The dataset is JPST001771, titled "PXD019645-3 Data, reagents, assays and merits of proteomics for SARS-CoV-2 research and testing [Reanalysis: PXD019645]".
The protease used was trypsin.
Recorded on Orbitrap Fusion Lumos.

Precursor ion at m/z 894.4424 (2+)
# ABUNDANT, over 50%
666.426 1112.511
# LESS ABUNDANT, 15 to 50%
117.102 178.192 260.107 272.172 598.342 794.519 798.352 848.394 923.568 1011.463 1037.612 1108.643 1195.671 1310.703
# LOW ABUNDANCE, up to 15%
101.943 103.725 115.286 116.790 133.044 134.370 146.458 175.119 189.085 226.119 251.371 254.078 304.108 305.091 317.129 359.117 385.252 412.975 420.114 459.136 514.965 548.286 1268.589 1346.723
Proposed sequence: DSSSTDSANEKPALIPR
Estimated probability: 0.99
Share of listed intensity explained: 47%; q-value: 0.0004; Residues the ladder does not order: D1-T5, P12-L14
Explained peaks:
* 175.119 = y1
* 189.085 = int ST
* 272.172 = y2
* 359.117 = b4-H2O
* 385.252 = y3
* 598.342 = y11^2+
* 666.426 = y6
* 794.519 = y7
* 923.568 = y8
* 1037.612 = y9
* 1108.643 = y10
* 1195.671 = y11
* 1310.703 = y12